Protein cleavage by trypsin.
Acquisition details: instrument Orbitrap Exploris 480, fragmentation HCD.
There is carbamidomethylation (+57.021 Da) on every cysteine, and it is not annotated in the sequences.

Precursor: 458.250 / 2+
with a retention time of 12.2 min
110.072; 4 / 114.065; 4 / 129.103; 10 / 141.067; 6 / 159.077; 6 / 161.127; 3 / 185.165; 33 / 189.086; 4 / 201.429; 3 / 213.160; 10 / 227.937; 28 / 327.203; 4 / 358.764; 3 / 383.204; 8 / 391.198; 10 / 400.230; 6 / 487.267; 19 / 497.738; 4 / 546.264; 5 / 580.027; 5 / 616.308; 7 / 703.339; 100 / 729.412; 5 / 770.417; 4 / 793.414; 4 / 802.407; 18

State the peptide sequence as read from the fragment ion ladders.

The 2+ precursor ion, m/z 458.250, has neutral mass 914.485 Da.

y ions in order from the C-terminus, measured from water plus a proton (19.018):
y(n) 400.230: +381.212 = a gap, left open
y(n) 487.267: +87.037 = S
y(n) 616.308: +129.041 = E
y(n) 703.339: +87.031 = S
y(n) 802.407: +99.068 = V
From the last y ion to the intact peptide (MH+): 113.09 = L/I

What the steps support is LVSES<gap 381.212>; they leave the rest open. Read L as L or I.

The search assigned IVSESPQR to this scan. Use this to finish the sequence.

381.212: PQR, 381.212 by calculation
Peptide mass: 914.482 Da (calculated).

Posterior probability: 99%
Identified fragments:
  185.17 a2
  213.16 b2
  383.20 y3-17
  400.23 y3
  487.27 y4
  616.31 y5
  703.34 y6
  802.41 y7